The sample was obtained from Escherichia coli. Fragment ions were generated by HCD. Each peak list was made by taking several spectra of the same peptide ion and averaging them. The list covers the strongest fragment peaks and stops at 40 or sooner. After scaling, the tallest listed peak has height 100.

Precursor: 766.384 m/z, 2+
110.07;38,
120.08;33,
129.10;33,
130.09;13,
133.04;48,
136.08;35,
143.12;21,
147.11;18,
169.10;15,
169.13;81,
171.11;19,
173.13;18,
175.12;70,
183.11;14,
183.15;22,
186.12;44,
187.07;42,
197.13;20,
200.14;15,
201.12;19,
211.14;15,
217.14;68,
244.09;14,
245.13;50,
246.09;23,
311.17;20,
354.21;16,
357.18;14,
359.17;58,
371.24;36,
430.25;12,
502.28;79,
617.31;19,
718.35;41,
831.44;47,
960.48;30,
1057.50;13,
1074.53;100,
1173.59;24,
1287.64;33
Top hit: LMNVNELTDMPVR
Confidence: 99%
PTMs: none | Molecular formula: C64H110N18O21S2 | Theoretical neutral mass: 1530.7534 Da | Intensity explained: 63% | Backbone bonds with an ion: 10 of 12 | Species: Escherichia coli
Peak identities: 169.13 int. PV-CO, 175.12 y1, 197.13 int. PV, 217.14 a2, 244.09 int. NE, 245.13 b2, 246.09 int. MN, 354.21 y3-NH3, 357.18 int. NEL, 359.17 b3, 371.24 y3, 502.28 y4, 617.31 y5, 718.35 y6, 831.44 y7, 960.48 y8, 1057.50 y9-NH3, 1074.53 y9, 1173.59 y10, 1287.64 y11